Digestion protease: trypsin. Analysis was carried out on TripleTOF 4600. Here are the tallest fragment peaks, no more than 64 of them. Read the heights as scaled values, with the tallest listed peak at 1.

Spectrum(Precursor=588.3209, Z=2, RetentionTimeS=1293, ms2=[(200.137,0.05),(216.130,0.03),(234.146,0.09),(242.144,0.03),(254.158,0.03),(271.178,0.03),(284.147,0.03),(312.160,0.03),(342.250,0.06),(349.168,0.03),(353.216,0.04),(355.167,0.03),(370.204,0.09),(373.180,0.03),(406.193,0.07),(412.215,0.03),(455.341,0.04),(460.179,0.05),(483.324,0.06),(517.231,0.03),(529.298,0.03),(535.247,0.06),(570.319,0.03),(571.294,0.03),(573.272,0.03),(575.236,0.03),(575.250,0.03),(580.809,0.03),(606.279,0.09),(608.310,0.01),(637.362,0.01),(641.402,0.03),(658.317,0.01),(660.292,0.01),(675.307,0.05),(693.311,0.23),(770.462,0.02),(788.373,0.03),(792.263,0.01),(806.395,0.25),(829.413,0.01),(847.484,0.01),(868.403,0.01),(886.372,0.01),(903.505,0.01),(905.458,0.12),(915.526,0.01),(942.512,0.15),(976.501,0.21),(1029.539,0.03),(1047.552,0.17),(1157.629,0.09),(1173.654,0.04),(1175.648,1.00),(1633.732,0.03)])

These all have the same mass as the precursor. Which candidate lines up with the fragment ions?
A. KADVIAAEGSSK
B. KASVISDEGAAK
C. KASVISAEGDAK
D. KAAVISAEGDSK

The answer is KAAVISAEGDSK, option D. Matching b and y ions: 5 for A, 4 for B, 4 for C and 15 for D.

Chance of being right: 0.99
Labelled peaks:
mz,ion
806.395,y8
693.311,y7
976.501,y10
1047.552,y11
942.512,b10
905.458,y9
234.146,y2
606.279,y6
406.193,y4
535.247,y5
483.324,b5
200.137,b2
675.307,y7-H2O
353.216,b4-NH3
455.341,a5
271.178,b3
349.168,y3
517.231,y5-H2O
1029.539,b11
216.130,y2-H2O
641.402,b7
788.373,y8-H2O